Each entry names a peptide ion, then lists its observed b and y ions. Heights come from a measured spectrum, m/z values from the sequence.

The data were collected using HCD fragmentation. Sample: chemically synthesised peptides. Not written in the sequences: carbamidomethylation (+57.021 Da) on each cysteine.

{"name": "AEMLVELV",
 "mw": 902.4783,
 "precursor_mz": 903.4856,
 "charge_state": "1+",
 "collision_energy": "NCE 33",
 "mz": [118.09, 201.09, 231.17, 332.13, 360.21, 445.21, 459.28, 544.28, 673.32],
 "h": [35, 560, 92, 999, 22, 378, 12, 109, 76],
 "annotation": ["y1", "b2", "y2", "b3", "y3", "b4", "y4", "b5", "b6"]}

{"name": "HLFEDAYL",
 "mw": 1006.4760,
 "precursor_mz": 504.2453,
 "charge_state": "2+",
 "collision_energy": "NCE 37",
 "mz": [132.10, 251.15, 295.17, 398.22, 527.26, 642.29, 713.33, 876.39],
 "h": [772, 999, 184, 204, 172, 664, 360, 21],
 "annotation": ["y1", "b2", "y2", "b3", "b4", "b5", "b6", "b7"]}

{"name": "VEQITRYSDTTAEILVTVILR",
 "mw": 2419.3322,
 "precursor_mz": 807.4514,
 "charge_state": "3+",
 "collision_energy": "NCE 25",
 "mz": [175.12, 229.12, 288.20, 357.18, 401.29, 470.26, 500.36, 597.29, 601.40, 647.82, 683.34, 700.47, 727.41, 747.86, 804.40, 813.56, 860.94, 890.47, 910.48, 926.64, 961.00, 976.05, 977.51, 1032.59, 1055.68, 1092.53, 1096.62, 1126.72, 1193.58, 1294.63, 1365.66, 1494.71, 1607.79],
 "h": [112, 95, 108, 83, 186, 27, 305, 58, 668, 78, 136, 999, 75, 959, 414, 819, 191, 30, 62, 288, 92, 34, 37, 40, 209, 65, 56, 85, 32, 75, 69, 172, 47],
 "annotation": ["y1", "b2", "y2", "b3", "y3", "b4", "y4", "b10^2", "y5", "b11^2", "b12^2", "y6", "b6", "b13^2", "b14^2", "y7", "b15^2", "b7", "b16^2", "y8", "b17^2", "y17^2", "b8", "y18^2", "y9", "b9", "y19^2", "y10", "b10", "b11", "b12", "b13", "b14"]}

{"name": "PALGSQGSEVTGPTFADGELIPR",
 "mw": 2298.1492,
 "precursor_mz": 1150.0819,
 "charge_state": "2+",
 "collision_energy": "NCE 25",
 "mz": [169.10, 175.12, 272.17, 282.18, 339.20, 385.26, 426.23, 498.34, 554.29, 611.31, 684.40, 698.35, 799.43, 827.39, 870.47, 926.46, 1009.49, 1017.54, 1027.51, 1066.04, 1084.53, 1118.58, 1215.64, 1272.66, 1373.71, 1472.77, 1601.82, 1615.76, 1745.87],
 "h": [115, 69, 999, 128, 66, 167, 105, 117, 181, 52, 417, 80, 166, 285, 190, 429, 225, 113, 327, 78, 136, 151, 247, 585, 604, 180, 105, 130, 190],
 "annotation": ["b2", "y1", "y2", "b3", "b4", "y3", "b5", "y4", "b6", "b7", "y6", "b8", "y7", "b9", "y8", "b10", "y20^2", "y9", "b11", "y21^2", "b12", "y10", "y11", "y12", "y13", "y14", "y15", "b17", "y17"]}

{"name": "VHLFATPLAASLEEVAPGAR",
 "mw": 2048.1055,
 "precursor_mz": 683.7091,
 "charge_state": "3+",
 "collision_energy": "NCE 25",
 "mz": [175.12, 200.62, 237.13, 303.18, 350.22, 383.72, 400.23, 414.71, 440.26, 471.27, 475.78, 497.29, 511.30, 554.81, 568.32, 570.34, 611.35, 669.37, 675.87, 690.88, 699.38, 740.40, 741.40, 789.93, 825.45, 828.42, 879.51, 941.51, 950.55, 1021.58, 1028.54, 1099.57, 1108.61, 1221.70, 1350.74, 1479.78],
 "h": [19, 29, 75, 23, 53, 61, 999, 22, 143, 812, 447, 28, 281, 184, 79, 466, 41, 212, 233, 50, 486, 274, 100, 106, 54, 660, 120, 141, 121, 123, 107, 44, 73, 23, 27, 16],
 "annotation": ["y1", "y4^2", "b2", "y3", "b3", "b7^2", "y4", "y8^2", "b8^2", "y5", "b9^2", "b4", "b10^2", "b11^2", "b5", "y6", "b12^2", "b6", "b13^2", "y14^2", "y7", "b14^2", "y15^2", "b15^2", "b16^2", "y8", "b8", "y9", "b9", "b10", "y10", "y11", "b11", "b12", "b13", "b14"]}

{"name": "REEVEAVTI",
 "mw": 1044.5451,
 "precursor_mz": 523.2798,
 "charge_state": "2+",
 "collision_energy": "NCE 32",
 "mz": [132.10, 233.15, 286.15, 322.16, 332.22, 357.67, 407.21, 415.19, 457.73, 514.26, 643.30, 714.34, 813.41, 914.46],
 "h": [257, 701, 6, 39, 11, 44, 7, 40, 176, 142, 423, 999, 965, 202],
 "annotation": ["y1", "y2", "b2", "b5^2", "y3", "b6^2", "b7^2", "b3", "b8^2", "b4", "b5", "b6", "b7", "b8"]}

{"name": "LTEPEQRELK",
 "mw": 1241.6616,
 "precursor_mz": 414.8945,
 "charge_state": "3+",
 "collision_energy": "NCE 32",
 "mz": [147.11, 215.14, 260.20, 337.20, 450.25, 492.24, 514.77, 545.34, 565.30, 570.28, 673.40, 802.44, 899.49],
 "h": [186, 81, 138, 43, 999, 16, 85, 20, 209, 47, 100, 79, 338],
 "annotation": ["y1", "b2", "y2", "y5^2", "y7^2", "b8^2", "y8^2", "y4", "y9^2", "b5", "y5", "y6", "y7"]}

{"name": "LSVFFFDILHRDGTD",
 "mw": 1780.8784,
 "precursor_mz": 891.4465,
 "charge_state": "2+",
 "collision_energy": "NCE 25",
 "mz": [201.12, 300.19, 447.26, 563.24, 594.33, 594.79, 668.32, 688.38, 700.30, 741.85, 745.89, 774.40, 791.39, 813.38, 824.93, 834.90, 856.42, 926.47, 1041.50, 1188.56, 1219.65, 1335.63, 1482.70],
 "h": [185, 323, 215, 735, 109, 139, 318, 262, 999, 809, 275, 164, 702, 683, 240, 376, 201, 659, 752, 859, 290, 558, 234],
 "annotation": ["b2", "b3", "b4", "y5", "b5", "y10^2", "y11^2", "b11^2", "y6", "y12^2", "b12^2", "b13^2", "y13^2", "y7", "b14^2", "y14^2", "b7", "y8", "y9", "y10", "b10", "y11", "y12"]}

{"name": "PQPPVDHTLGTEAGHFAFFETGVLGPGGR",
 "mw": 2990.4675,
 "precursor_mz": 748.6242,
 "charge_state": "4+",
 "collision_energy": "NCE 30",
 "mz": [175.12, 193.61, 222.12, 226.12, 278.66, 289.16, 323.17, 386.21, 436.72, 443.24, 471.75, 513.25, 556.32, 562.27, 585.95, 634.32, 634.98, 655.39, 712.41, 727.01, 769.37, 771.38, 796.40, 813.46, 842.91, 878.43, 890.44, 922.79, 942.50, 951.96, 1003.99, 1060.53, 1089.57, 1169.05, 1218.58, 1236.64, 1307.67, 1454.74],
 "h": [70, 71, 19, 999, 35, 31, 29, 224, 75, 707, 98, 59, 493, 60, 69, 49, 40, 89, 226, 49, 42, 37, 56, 187, 47, 80, 49, 371, 194, 53, 49, 39, 136, 120, 37, 109, 107, 46],
 "annotation": ["y1", "y4^2", "y5^2", "b2", "y6^2", "y3", "b3", "y4", "b8^2", "y5", "y10^2", "b15^3", "y6", "b16^3", "b17^3", "b6", "b18^3", "y7", "y8", "b20^3", "b15^2", "b7", "y15^2", "y9", "b16^2", "b17^2", "y26^3", "y27^3", "y10", "b18^2", "y20^2", "y21^2", "y11", "b22^2", "b23^2", "y12", "y13", "y14"]}

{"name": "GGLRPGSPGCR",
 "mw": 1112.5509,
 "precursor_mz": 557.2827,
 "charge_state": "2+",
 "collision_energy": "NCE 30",
 "mz": [175.12, 228.13, 365.67, 384.24, 489.22, 500.26, 625.34, 633.28, 730.33, 779.42, 939.45],
 "h": [198, 33, 104, 457, 138, 22, 277, 31, 999, 132, 153],
 "annotation": ["y1", "b3", "y7^2", "b4", "y4", "y9^2", "b7", "y6", "y7", "b9", "b10"]}

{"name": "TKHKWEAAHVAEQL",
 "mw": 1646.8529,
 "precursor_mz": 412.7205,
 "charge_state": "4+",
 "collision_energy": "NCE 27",
 "mz": [132.10, 230.15, 248.16, 341.20, 363.86, 367.21, 396.88, 405.72, 420.56, 463.57, 484.25, 506.26, 545.28, 594.82, 630.34, 681.38, 694.86, 696.37],
 "h": [270, 129, 18, 33, 115, 31, 215, 43, 395, 442, 27, 113, 999, 189, 230, 34, 223, 27],
 "annotation": ["y1", "b2", "b4^2", "b5^2", "b9^3", "b3", "b10^3", "b6^2", "b11^3", "b12^3", "y9^2", "b13^3", "b9^2", "b10^2", "b11^2", "b5", "b12^2", "y6"]}

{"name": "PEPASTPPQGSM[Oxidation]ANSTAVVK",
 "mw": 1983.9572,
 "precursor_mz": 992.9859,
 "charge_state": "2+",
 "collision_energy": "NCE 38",
 "mz": [147.11, 227.10, 246.18, 324.16, 345.25, 395.19, 416.29, 482.22, 517.33, 583.27, 604.37, 653.33, 680.33, 701.85, 718.41, 752.38, 789.45, 879.94, 905.44, 936.48, 962.46, 1023.51, 1080.54, 1208.59, 1305.65, 1402.70, 1503.75],
 "h": [269, 999, 379, 279, 139, 369, 89, 67, 24, 157, 86, 173, 46, 646, 88, 45, 102, 27, 74, 21, 21, 46, 102, 26, 163, 410, 15],
 "annotation": ["y1", "b2", "y2", "b3", "y3", "b4", "y4", "b5", "y5", "b6", "y6", "y13^2", "b7", "y14^2", "y7", "y15^2", "y8", "y18^2", "b9", "y9", "b10", "y10", "y11", "y12", "y13", "y14", "y15"]}